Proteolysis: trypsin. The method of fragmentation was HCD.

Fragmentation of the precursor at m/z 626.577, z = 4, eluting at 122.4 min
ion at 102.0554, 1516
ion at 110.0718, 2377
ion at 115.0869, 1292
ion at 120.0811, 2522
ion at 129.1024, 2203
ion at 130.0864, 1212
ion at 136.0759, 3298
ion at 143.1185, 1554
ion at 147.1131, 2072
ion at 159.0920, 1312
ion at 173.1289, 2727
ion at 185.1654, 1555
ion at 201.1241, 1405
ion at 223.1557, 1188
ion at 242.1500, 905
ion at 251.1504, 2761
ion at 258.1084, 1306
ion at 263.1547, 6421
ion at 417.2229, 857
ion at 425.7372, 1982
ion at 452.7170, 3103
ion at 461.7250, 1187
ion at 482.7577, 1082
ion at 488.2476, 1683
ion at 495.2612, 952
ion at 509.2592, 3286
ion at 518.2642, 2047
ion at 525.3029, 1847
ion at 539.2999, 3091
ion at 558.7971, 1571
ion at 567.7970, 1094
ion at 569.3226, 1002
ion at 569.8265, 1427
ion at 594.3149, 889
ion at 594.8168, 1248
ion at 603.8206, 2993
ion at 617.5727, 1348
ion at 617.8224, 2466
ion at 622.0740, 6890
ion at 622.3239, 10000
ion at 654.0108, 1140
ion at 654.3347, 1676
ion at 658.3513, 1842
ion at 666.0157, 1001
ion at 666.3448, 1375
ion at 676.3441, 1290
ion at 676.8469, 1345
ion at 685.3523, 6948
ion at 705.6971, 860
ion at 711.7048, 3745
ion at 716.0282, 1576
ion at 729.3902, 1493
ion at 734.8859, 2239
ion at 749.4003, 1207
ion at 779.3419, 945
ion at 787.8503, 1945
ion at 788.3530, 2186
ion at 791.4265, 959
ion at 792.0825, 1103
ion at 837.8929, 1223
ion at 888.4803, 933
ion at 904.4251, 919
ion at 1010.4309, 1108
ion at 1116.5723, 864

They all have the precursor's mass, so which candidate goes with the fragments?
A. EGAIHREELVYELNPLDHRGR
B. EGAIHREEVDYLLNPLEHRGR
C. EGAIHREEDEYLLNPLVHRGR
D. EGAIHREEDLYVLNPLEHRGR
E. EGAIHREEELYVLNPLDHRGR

A, that is, EGAIHREELVYELNPLDHRGR.

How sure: very strong
Peaks accounted for: 130.0864 is y3³⁺, 525.3029 is y4, 263.1547 is y4²⁺, 425.7372 is y7²⁺, 482.7577 is y8²⁺, 539.2999 is y9²⁺, 603.8206 is y10²⁺, 685.3523 is y11²⁺, 734.8859 is y12²⁺, 791.4265 is y13²⁺, 666.0157 is y16³⁺, 711.7048 is y17³⁺, 749.4003 is y18³⁺, 792.0825 is y20³⁺, 594.3149 is y20⁴⁺, 258.1084 is b3, 461.7250 is b8²⁺, 518.2642 is b9²⁺, 567.7970 is b10²⁺, 417.2229 is y7-NH3²⁺, 594.8168 is y10-H2O²⁺, 676.3441 is y11-H2O²⁺, 676.8469 is y11-NH3²⁺, 904.4251 is b8-H2O, 452.7170 is b8-H2O²⁺, 509.2592 is b9-H2O²⁺, 1116.5723 is b10-H2O, 558.7971 is b10-H2O²⁺, 102.0554 is a1, 622.0740 is p-H2O⁴⁺, 622.3239 is p-NH3⁴⁺, 223.1557 is internal IH-CO, 242.1500 is internal GAI, 251.1504 is internal IH, 110.0718 is immonium H, 136.0759 is immonium Y, 666.3448 is y16³⁺ M+1